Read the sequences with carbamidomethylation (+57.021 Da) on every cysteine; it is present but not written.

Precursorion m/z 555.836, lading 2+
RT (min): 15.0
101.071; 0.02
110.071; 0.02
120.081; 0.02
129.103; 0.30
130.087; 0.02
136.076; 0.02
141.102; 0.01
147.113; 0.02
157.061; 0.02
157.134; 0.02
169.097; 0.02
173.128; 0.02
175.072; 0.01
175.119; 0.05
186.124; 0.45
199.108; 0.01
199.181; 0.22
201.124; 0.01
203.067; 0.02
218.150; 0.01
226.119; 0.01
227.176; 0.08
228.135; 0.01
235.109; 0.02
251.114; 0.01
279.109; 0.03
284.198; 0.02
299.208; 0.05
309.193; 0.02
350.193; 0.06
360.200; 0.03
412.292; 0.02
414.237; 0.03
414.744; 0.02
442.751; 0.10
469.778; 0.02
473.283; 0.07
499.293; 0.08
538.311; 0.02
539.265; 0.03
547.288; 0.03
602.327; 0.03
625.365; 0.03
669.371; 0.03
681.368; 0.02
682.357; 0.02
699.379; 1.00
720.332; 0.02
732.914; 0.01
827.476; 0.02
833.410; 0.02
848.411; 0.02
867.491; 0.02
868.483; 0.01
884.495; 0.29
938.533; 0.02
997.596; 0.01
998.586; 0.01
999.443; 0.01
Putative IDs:
#1 LLGKPELGQR (prob. 99%)
Modified residues: none
Explained intensity: 73%
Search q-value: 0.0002
Protein's organism: Vibrio cholerae
Residues whose order the peaks leave open: G8-Q9
Fragment assignments:
- immonium Q, 101.071
- y1, 175.119
- int. GK, 186.124
- a2, 199.181
- b2, 227.176
- b3, 284.198
- int. LGK, 299.208
- y6^2, 350.193
- y3, 360.200
- b4, 412.292
- y7^2, 414.237
- y8^2, 442.751
- y4, 473.283
- y9^2, 499.293
- y5, 602.327
- y6-H2O, 681.368
- y6-NH3, 682.357
- y6, 699.379
- y7, 827.476
- y8, 884.495

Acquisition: Species: Vibrio cholerae O1 biovar El Tor str. N16961. Cells lysed by French Press, membranes pelleted by ultracentrifugation, SDS-PAGE gel cut into 10 bands, in-gel trypsin digestion, nanoLC-MS/MS on Orbitrap Fusion Lumos, data-dependent acquisition. Protease: trypsin. Instrument: Orbitrap Fusion Lumos.